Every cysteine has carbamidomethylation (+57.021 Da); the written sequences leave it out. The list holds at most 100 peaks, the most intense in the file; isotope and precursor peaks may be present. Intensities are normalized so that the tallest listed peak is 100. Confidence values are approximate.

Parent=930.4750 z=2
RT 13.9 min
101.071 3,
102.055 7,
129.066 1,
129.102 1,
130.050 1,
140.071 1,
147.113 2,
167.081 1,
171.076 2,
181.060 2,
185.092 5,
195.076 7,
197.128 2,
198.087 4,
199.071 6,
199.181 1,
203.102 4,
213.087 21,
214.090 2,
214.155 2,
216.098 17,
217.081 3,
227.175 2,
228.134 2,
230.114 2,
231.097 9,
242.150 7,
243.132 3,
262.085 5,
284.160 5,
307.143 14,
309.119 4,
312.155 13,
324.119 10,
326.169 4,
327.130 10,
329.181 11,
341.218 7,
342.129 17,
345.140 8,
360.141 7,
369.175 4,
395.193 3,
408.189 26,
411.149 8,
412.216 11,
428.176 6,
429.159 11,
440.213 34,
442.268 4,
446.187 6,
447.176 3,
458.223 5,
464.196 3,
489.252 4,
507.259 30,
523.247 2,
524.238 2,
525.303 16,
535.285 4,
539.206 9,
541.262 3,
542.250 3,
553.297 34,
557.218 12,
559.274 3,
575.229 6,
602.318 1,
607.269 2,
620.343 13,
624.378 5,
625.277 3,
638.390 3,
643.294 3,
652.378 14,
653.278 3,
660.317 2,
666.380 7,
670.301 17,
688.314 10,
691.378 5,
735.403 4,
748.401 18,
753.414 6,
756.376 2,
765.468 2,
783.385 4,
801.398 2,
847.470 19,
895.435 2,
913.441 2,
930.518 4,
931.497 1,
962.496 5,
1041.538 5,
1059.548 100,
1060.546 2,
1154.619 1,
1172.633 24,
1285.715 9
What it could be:
#1 ETESQLLPDVGAIVTCK (prob. 0.99)
Precursor error: +0.4 ppm; Intensity explained: 77%; Residues the ladder does not order: E1-T2
Interpreted peaks: 101.071 immonium Q, 102.055 a1, 129.066 int GA, 129.102 y1-H2O, 147.113 y1, 198.087 int SQ-H2O, 199.071 int ES-H2O, 199.181 int LL-CO, 203.102 a2, 213.087 b2-H2O, 214.090 b2-H2O 13C, 214.155 int QL-CO, 216.098 int SQ, 217.081 int ES, 227.175 int LL, 228.134 int VGA, 231.097 b2, 242.150 int QL, 262.085 int TC, 307.143 y2, 312.155 int PDV, 326.169 int LPD, 327.130 int ESQ-H2O, 329.181 int SQL, 341.218 int VGAI, 342.129 b3-H2O, 345.140 int ESQ, 360.141 b3, 369.175 int PDVG, 408.189 y3, 429.159 b4-H2O, 440.213 int PDVGA, 442.268 int SQLL, 446.187 int TESQ, 447.176 b4, 458.223 int ESQL, 489.252 y4-H2O, 507.259 y4, 553.297 int PDVGAI, 557.218 b5-H2O, 575.229 b5, 620.343 y5, 660.317 a6, 670.301 b6-H2O, 688.314 b6, 691.378 y6, 748.401 y7, 783.385 b7-H2O, 801.398 b7, 847.470 y8, 962.496 y9, 1041.538 y10-H2O, 1059.548 y10, 1060.546 y10 13C, 1154.619 y11-H2O, 1172.633 y11, 1285.715 y12

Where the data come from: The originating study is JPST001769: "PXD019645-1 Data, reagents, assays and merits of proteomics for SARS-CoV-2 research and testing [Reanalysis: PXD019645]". The data also served to build spectral libraries for DIA and PRM assays of SARS-CoV-2 proteins. Cleavage enzyme: trypsin. MS/MS acquired on Orbitrap Fusion Lumos.